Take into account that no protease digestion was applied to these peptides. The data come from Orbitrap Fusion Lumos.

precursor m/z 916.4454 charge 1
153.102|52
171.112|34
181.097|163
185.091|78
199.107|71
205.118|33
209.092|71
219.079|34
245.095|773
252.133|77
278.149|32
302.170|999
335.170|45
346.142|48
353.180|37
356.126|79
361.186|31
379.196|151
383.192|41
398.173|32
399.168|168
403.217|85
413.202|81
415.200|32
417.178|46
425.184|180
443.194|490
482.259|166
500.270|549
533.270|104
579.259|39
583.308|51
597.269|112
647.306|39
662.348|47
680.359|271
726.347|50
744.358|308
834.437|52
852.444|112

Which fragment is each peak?
302.17 (y_3), 245.10 (int(PM(ox))), 500.27 (y_5), 443.19 (int(TPM(ox)P)), 744.36 (y_7), 680.36 (y_7-CH4SO), 399.17 (b_4-H2O), 482.26 (y_5-H2O), 181.10 (int(TP-H2O)), 597.27 (b_6-H2O), 852.44 (precursor-CH4SO), 403.22 (y_4), 185.09 (int(PS)), 199.11 (int(TP)), 583.31 (y_6-CH4SO), 726.35 (y_7-H2O), 346.14 (int(TPM(ox))), 417.18 (b_4), 383.19 (int(PTPS)), 647.31 (y_6), 353.18 (b_4-CH4SO), 171.11 (int(TP-CO)), 205.12 (y_2)

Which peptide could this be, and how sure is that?
ATPM(ox)PTPSV
Confidence in the match: very strong

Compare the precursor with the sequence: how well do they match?
Error +1.0 ppm vs. calculated m/z 916.4444.